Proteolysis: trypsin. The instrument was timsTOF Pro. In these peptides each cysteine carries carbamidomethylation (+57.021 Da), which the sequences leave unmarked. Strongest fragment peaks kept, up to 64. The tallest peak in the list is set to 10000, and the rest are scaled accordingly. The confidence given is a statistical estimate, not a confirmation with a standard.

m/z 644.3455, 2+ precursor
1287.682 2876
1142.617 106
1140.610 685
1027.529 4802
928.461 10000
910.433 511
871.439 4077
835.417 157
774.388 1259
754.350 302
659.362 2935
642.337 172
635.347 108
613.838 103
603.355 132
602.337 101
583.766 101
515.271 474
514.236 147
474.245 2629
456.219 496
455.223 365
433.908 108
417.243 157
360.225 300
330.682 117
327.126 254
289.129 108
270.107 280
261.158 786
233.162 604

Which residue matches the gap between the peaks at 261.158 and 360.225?
For a gap of 99.067, the match is valine (V), with residue mass 99.068.

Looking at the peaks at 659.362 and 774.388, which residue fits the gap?
Spacing 115.026 -> aspartate (D), residue mass 115.027.

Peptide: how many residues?
A total of 12 residues.

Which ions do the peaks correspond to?
* 474.25 = y4
* 602.34 = y5 +K
* 659.36 = y6 +G
* 774.39 = y7 +D
* 871.44 = y8 +P
* 928.46 = y9 +G
* 1027.53 = y10 +V
* 1140.61 = y11 +L
* 261.16 = b2 +FL
* 360.23 = b3 +V
* 417.24 = b4 +G
* 289.13 = y2-NH3
* 642.34 = y6-NH3
* 456.22 = y9-NH3++
* 233.16 = a2
* 1287.68 = parent
* 270.11 = int(GPD)
* 327.13 = int(GPDG)

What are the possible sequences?
1) FLVGPDGKPAMR [99%]

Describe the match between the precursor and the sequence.
Error -3.2 ppm vs. calculated m/z 644.3475.

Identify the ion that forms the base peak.
m/z 928.461 = y9; the last 9 residues (GPDGKPAMR), charge 1+.

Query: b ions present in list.
b2, b3 and b4.

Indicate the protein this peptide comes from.
Glutathione peroxidase (gpx3, A0A8C9X717, Sander lucioperca), residues 98 to 109.